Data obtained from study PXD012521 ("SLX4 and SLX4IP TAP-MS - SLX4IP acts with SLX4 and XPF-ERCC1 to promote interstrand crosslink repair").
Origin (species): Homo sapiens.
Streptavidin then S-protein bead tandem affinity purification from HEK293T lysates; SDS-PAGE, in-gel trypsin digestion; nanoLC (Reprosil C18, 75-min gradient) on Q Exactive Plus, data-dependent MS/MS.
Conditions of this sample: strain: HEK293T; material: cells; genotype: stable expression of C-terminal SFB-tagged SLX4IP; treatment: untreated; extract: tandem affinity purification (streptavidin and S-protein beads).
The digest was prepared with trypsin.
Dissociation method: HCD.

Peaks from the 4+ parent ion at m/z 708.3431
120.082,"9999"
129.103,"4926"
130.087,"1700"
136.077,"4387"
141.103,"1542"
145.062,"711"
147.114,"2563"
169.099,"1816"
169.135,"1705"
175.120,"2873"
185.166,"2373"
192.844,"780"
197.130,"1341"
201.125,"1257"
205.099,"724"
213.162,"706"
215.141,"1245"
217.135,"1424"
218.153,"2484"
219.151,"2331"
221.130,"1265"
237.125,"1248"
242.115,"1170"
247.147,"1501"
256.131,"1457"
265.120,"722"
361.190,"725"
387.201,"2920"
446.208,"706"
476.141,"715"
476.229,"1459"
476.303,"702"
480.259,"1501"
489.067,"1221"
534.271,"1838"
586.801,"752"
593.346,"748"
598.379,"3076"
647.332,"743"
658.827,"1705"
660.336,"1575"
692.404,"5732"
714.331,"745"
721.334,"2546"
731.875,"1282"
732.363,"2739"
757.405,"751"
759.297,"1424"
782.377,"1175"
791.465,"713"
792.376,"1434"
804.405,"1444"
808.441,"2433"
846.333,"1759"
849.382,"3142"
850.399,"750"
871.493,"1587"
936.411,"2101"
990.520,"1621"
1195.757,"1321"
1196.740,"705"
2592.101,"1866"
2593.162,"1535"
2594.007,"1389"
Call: SGPFGQIFRPDNFVFGQSGAGNNW[+31.9898]AK - 35%; else anything else - 65%
Observed mass: 2829.343 Da
Annotated peaks:
ion	m/z
immonium F	120.082
y1-H2O	129.103
y1-NH3	130.087
b2	145.062
y1	147.114
y2-NH3	201.125
y2	218.153
b3	242.115
NFV internal	361.190
b5	446.208
b12(2+)	658.827
y6	721.334
b13(2+)	732.363
y7	792.376
y8	849.382
y9	936.411
b9	990.520